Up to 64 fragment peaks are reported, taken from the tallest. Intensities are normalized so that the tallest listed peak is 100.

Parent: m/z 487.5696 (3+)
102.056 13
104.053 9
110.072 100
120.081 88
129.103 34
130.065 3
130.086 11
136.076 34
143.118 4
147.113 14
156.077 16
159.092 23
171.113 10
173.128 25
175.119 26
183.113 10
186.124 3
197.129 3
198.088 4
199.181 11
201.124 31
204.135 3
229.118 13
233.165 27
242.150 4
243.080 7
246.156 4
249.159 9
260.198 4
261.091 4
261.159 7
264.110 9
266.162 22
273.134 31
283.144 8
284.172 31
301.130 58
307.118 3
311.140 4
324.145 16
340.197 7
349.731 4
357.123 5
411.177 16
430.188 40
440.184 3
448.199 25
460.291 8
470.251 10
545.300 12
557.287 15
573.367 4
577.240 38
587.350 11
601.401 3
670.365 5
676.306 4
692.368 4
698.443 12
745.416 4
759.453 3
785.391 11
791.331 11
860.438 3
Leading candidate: HYFEVDLSWHK
Reliability: very high
Modified residues: none
Chemical formula: C70H93N17O18
Theoretical neutral mass: 1459.6884 Da
Mass error: -1.0 ppm
Organism: Neurospora crassa
Measured neutral mass: 1459.687 Da
Residues the ladder does not order: H1-Y2
Peak annotations:
147.113,y1
284.172,y2
470.251,y3
557.287,y4
670.365,y5
785.391,y6
301.130,b2
448.199,b3
577.240,b4
676.306,b5
791.331,b6
129.103,y1-H2O
130.086,y1-NH3
266.162,y2-H2O
430.188,b3-H2O
273.134,a2
173.128,internal LS-CO
183.113,internal LS-H2O
201.124,internal LS
229.118,internal EV
283.144,internal YF-CO
311.140,internal YF
324.145,internal WH
411.177,internal SWH
440.184,internal YFE
102.056,Imm-E
110.072,Imm-H
120.081,Imm-F
136.076,Imm-Y
159.092,Imm-W

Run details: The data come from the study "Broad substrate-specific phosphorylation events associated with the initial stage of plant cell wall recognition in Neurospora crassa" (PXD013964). Organism of origin: Neurospora crassa. Recorded for this sample: strain: FGSC 2489; genotype: wild type; medium: Vogel's salts, pre-grown on 2% sucrose; treatment: D-galacturonic acid + L-rhamnose; dose: 1 mM each; time: 2 minute. Protein cleavage by trypsin. The mass spectrometer used for acquisition was Q Exactive.